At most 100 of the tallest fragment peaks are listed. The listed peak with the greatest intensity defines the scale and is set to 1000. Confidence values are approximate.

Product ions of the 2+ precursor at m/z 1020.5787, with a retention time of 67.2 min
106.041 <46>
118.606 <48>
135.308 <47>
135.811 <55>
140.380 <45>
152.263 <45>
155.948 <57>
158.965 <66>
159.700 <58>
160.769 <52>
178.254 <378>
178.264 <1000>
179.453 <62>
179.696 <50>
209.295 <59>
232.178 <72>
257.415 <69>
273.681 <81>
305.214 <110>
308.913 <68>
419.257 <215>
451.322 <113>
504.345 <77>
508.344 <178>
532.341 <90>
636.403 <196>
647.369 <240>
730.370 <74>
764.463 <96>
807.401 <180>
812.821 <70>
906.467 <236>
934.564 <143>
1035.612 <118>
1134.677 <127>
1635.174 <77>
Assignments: y1 at 451.322 | y2 at 508.344 | y3 at 636.403 | y4 at 764.463 | y6 at 934.564 | y7 at 1035.612 | y8 at 1134.677 | b1 at 419.257 | b2 at 532.341 | b3 at 647.369 | b4 at 807.401 | b5 at 906.467 | a2 at 504.345 | tag ion at 305.214
Candidate sequences:
1. [TMTpro]-NLDC[Carbamidomethyl]VVTGLQQGK[TMTpro] (99%)
PTMs: a TMTpro tag on the N-terminus, carbamidomethylation on C4 and a TMTpro tag on K13
Theoretical neutral mass: 2039.1331 Da
Share of listed intensity explained: 45%
Bonds covered: 11 of 12
Protein: Titin (Ttn, A2ASS6)
Position in protein: 19253-19265
Organism: Mus musculus
Measured neutral mass: 2039.143 Da
Order not shown by the fragments: G8-L9

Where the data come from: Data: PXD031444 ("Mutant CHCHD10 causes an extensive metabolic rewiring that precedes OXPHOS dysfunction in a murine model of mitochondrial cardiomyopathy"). The specimen is from Mus musculus. Sample details: material: heart. The digesting enzyme was trypsin. Which instrument and fragmentation? Orbitrap Fusion Lumos and HCD.